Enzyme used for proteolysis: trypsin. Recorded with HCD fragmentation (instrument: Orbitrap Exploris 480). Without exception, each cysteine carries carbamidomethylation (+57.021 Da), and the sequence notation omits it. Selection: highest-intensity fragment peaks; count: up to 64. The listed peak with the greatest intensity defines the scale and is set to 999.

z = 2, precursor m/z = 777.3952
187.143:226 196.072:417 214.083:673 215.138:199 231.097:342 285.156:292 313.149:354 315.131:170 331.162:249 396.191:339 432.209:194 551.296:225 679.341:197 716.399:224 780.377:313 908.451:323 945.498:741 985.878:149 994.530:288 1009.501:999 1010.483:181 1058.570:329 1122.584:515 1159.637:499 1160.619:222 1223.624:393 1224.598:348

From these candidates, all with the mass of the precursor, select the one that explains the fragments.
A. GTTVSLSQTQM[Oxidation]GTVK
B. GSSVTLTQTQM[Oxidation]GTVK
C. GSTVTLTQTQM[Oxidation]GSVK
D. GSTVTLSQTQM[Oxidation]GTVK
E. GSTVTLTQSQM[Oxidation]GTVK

B

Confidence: 99%
Peak identities: 1009.501 [y9+], 945.498 [y9-CH4SO+], 214.083 [b3-H2O+], 1122.584 [y10+], 1159.637 [y11-CH4SO+], 1223.624 [y11+], 313.149 [b4-H2O+], 908.451 [y8+], 331.162 [b4+], 187.143 [int(TL-CO)], 716.399 [y7-CH4SO+], 215.138 [int(TL)], 679.341 [y6+], 432.209 [b5+]